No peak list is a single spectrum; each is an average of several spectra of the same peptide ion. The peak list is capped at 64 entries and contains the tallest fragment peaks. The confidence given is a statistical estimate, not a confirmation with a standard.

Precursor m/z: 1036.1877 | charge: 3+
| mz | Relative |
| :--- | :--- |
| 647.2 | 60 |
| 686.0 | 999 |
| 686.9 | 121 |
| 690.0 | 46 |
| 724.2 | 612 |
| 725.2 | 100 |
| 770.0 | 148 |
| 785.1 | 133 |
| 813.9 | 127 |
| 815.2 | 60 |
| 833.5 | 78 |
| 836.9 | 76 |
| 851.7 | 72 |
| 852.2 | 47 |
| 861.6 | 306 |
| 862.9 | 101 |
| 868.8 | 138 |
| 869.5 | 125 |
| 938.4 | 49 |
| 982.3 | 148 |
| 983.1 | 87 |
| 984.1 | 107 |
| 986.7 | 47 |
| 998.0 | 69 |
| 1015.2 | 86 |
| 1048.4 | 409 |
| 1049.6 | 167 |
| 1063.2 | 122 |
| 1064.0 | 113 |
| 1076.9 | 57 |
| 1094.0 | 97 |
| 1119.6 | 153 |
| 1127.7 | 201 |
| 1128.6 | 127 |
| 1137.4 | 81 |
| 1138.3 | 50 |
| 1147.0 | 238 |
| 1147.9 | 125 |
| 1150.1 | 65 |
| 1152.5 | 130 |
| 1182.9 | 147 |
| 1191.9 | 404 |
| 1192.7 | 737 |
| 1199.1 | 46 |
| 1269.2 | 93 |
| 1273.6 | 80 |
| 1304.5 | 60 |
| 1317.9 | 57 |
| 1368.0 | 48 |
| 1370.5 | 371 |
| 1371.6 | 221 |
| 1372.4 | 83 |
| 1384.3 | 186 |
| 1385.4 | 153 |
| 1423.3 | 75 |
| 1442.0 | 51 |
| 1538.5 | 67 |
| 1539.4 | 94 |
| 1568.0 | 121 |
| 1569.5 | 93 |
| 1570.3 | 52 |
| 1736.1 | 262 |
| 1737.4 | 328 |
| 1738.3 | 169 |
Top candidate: ANSVQASRPAPASM[+15.9949]PSPAPPQPVQPGPPGGSR
Confidence: 0.99
PTMs: oxidation on M14 | Calculated mass: 3105.5414 Da | Backbone bonds with an ion: 15 of 31 | Organism: Rattus norvegicus
Assignments: 686.0: y14(2+), 724.2: y8, 725.2: y8+i, 770.0: y16(2+), 785.1: b16(2+), 813.9: y17(2+), 833.5: b17(2+), 852.2: y9, 861.6: y18(2+), 868.8: b18(2+), 982.3: b10, 1048.4: y11, 1049.6: y11+i, 1063.2: y22(2+), 1127.7: b23(2+), 1147.0: y24(2+), 1182.9: b24-18(2+), 1191.9: b24(2+), 1269.2: b26(2+), 1273.6: y13, 1304.5: y27(2+), 1368.0: y28(2+), 1370.5: y14, 1371.6: y14+i, 1423.3: b30(2+), 1538.5: y16

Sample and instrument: Taxon: Rattus norvegicus. Ion dissociation was performed by CID. Fragment m/z values are accurate only to about 0.5.